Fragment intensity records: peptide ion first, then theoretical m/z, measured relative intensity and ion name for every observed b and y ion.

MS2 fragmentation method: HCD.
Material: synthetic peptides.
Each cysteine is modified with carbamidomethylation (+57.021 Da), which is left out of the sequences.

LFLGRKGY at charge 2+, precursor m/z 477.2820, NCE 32
182.081 : 11 (y1)
239.103 : 1 (y2)
261.160 : 18 (b2)
347.206 : 16 (y6^2)
367.198 : 3 (y3)
386.745 : 2 (b7^2)
420.740 : 29 (y7^2)
523.299 : 1 (y4)
580.320 : 42 (y5)
693.404 : 100 (y6)
715.461 : 2 (b6)
840.473 : 34 (y7)

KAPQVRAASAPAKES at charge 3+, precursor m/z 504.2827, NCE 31
106.050 : 3 (y1)
200.139 : 19 (b2)
235.092 : 7 (y2)
266.142 : 3 (y5^2)
297.192 : 19 (b3)
363.187 : 12 (y3)
455.267 : 2 (b9^2)
490.785 : 15 (b10^2)
531.277 : 15 (y5)
539.312 : 22 (b11^2)
543.799 : 5 (y11^2)
574.830 : 42 (b12^2)
602.314 : 2 (y6)
607.828 : 7 (y12^2)
638.878 : 12 (b13^2)
656.354 : 100 (y13^2)
689.346 : 3 (y7)
691.873 : 32 (y14^2)
980.564 : 7 (b10)
1077.616 : 3 (b11)
1148.653 : 5 (b12)

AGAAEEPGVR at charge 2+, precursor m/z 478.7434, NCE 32
129.066 : 25 (b2)
175.119 : 8 (y1)
200.103 : 52 (b3)
271.140 : 9 (b4)
331.209 : 4 (y3)
379.196 : 3 (y7^2)
400.183 : 3 (b5)
414.714 : 1 (y8^2)
428.262 : 100 (y4)
557.304 : 44 (y5)
686.347 : 72 (y6)
757.384 : 55 (y7)
828.421 : 12 (y8)
885.442 : 10 (y9)

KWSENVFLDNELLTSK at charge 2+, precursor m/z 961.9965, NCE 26
147.113 : 6 (y1)
234.145 : 32 (y2)
315.182 : 20 (b2)
335.193 : 59 (y3)
402.214 : 7 (b3)
448.277 : 32 (y4)
531.256 : 13 (b4)
561.361 : 20 (y5)
645.299 : 9 (b5)
681.820 : 19 (b11^2)
690.403 : 7 (y6)
738.362 : 9 (b12^2)
744.367 : 49 (b6)
794.904 : 4 (b13^2)
804.446 : 41 (y7)
845.428 : 10 (b14^2)
888.944 : 6 (b15^2)
891.436 : 23 (b7)
897.949 : 33 (y15^2)
919.473 : 43 (y8)
1004.520 : 22 (b8)
1032.557 : 45 (y9)
1119.547 : 23 (b9)
1179.626 : 100 (y10)
1233.590 : 1 (b10)
1278.694 : 20 (y11)
1362.632 : 13 (b11)
1392.737 : 19 (y12)
1475.717 : 14 (b12)
1521.780 : 6 (y13)
1588.801 : 14 (b13)
1608.812 : 26 (y14)
1689.848 : 6 (b14)
1794.891 : 4 (y15)

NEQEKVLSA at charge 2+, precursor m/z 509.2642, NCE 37
177.087 : 100 (y2)
244.093 : 32 (b2)
290.171 : 5 (y3)
372.151 : 24 (b3)
501.194 : 24 (b4)
517.334 : 14 (y5)
629.289 : 8 (b5)
646.377 : 11 (y6)
728.357 : 39 (b6)
774.436 : 6 (y7)
841.441 : 9 (b7)

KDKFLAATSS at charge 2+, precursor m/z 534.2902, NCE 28
106.050 : 16 (y1)
193.082 : 100 (y2)
244.129 : 16 (b2)
294.130 : 30 (y3)
352.211 : 4 (b6^2)
365.167 : 9 (y4)
372.224 : 9 (b3)
387.729 : 7 (b7^2)
436.204 : 12 (y5)
438.253 : 29 (b8^2)
481.769 : 49 (b9^2)
519.293 : 9 (b4)
549.288 : 5 (y6)
632.377 : 33 (b5)
696.356 : 4 (y7)
703.414 : 30 (b6)
774.451 : 47 (b7)
875.499 : 55 (b8)
939.478 : 14 (y9)
962.531 : 7 (b9)

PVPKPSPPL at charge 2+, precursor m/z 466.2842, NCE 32
132.102 : 2 (y1)
197.128 : 35 (b2)
229.155 : 18 (y2)
294.181 : 1 (b3)
326.207 : 100 (y3)
352.211 : 3 (b7^2)
368.224 : 8 (y7^2)
413.239 : 4 (y4)
510.292 : 35 (y5)
519.329 : 1 (b5)
606.361 : 3 (b6)
638.387 : 7 (y6)
735.440 : 81 (y7)
834.508 : 4 (y8)

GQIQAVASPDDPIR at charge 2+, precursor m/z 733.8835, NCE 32
175.119 : 18 (y1)
186.087 : 92 (b2)
299.171 : 32 (b3)
385.256 : 96 (y3)
427.230 : 6 (b4)
498.267 : 11 (b5)
500.283 : 25 (y4)
597.336 : 6 (b6)
668.373 : 3 (b7)
712.362 : 45 (y6)
799.394 : 61 (y7)
870.432 : 100 (y8)
969.500 : 65 (y9)
1040.537 : 66 (y10)
1168.596 : 25 (y11)
1281.680 : 8 (y12)

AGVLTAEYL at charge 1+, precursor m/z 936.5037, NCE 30
132.102 : 10 (y1)
228.134 : 100 (b3)
295.165 : 40 (y2)
341.218 : 30 (b4)
442.266 : 36 (b5)
513.303 : 27 (b6)
642.346 : 29 (b7)
805.409 : 12 (b8)

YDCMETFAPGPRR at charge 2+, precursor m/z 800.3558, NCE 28
175.119 : 7 (y1)
279.098 : 2 (b2)
439.128 : 6 (b3)
451.254 : 8 (y8^2)
515.775 : 1 (y9^2)
581.295 : 3 (y10^2)
582.347 : 8 (y5)
653.384 : 2 (y6)
661.311 : 100 (y11^2)
699.211 : 2 (b5)
718.824 : 3 (y12^2)
901.500 : 5 (y8)
1018.365 : 1 (b8)
1030.543 : 2 (y9)
1425.593 : 5 (b12)